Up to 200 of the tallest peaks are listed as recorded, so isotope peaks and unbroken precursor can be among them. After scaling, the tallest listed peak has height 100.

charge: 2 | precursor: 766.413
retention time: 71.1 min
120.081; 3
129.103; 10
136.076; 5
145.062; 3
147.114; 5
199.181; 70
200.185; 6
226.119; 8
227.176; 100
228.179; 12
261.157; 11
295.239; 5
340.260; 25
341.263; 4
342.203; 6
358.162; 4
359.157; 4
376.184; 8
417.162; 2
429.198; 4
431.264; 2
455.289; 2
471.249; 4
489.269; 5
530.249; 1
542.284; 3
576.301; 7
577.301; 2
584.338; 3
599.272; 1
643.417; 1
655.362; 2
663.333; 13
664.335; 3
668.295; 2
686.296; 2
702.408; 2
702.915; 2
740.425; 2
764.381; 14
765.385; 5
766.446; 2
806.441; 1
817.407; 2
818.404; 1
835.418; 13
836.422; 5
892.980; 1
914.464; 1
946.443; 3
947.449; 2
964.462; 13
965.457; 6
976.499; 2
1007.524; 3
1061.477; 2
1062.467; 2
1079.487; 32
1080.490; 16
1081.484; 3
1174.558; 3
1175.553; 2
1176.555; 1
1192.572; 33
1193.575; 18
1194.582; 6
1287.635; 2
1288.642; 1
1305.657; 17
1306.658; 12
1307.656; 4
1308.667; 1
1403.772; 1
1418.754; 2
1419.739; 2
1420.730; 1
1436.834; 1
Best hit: ILILDEATSSLDNK
Estimated confidence: very high, 99%
Modified residues: none; Elemental formula: C66H114N16O25; Calculated monoisotopic mass: 1530.8141 Da; Matched intensity: 90%; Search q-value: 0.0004; Protein match: Multidrug resistance protein 1 (PF3D7_0523000, Q7K6A5); Location: 583-596; Measured neutral mass: 1530.811 Da; Order taken from the database: none
Peak identities: {"129.103": "y(1)-H2O", "147.114": "y(1)", "199.181": "a(2)", "200.185": "a(2)+i", "227.176": "b(2)", "228.179": "b(2)+i", "261.157": "y(2)", "340.260": "b(3)", "341.263": "b(3)+i", "342.203": "ILD internal", "358.162": "LDE internal", "359.157": "y(3)-NH3", "376.184": "y(3)", "417.162": "DEAT internal", "429.198": "LDEA internal", "455.289": "LILD internal", "471.249": "ILDE internal", "489.269": "y(4)", "576.301": "y(5)", "577.301": "y(5)+i", "663.333": "y(6)", "664.335": "y(6)+i", "764.381": "y(7)", "765.385": "y(7)+i", "817.407": "y(8)-H2O", "818.404": "y(8)-H2O+i", "835.418": "y(8)", "836.422": "y(8)+i", "946.443": "y(9)-H2O", "947.449": "y(9)-H2O+i", "964.462": "y(9)", "965.457": "y(9)+i", "1061.477": "y(10)-H2O", "1062.467": "y(10)-NH3", "1079.487": "y(10)", "1080.490": "y(10)+i", "1081.484": "y(10)+2i", "1174.558": "y(11)-H2O", "1175.553": "y(11)-H2O+i", "1176.555": "y(11)-H2O+2i", "1192.572": "y(11)", "1193.575": "y(11)+i", "1194.582": "y(11)+2i", "1287.635": "y(12)-H2O", "1288.642": "y(12)-H2O+i", "1305.657": "y(12)", "1306.658": "y(12)+i", "1307.656": "y(12)+2i", "1308.667": "y(12)+3i", "1418.754": "y(13)"}

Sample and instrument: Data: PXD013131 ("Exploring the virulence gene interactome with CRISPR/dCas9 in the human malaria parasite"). Organism of origin: Plasmodium falciparum 3D7. The study identifies proteins associated with var virulence gene regulatory elements in Plasmodium falciparum by targeting a tagged, catalytically inactive Cas9 to var promoters or introns, cross-linking, and immunoprecipitating chromatin for label-free proteomics. A non-targeted dCas9 strain served as background control, with replicate immunoprecipitations per strain. The sample: strain: 3D7. Digestion protease: trypsin. MS instrument: Q Exactive HF-X | fragmentation: HCD.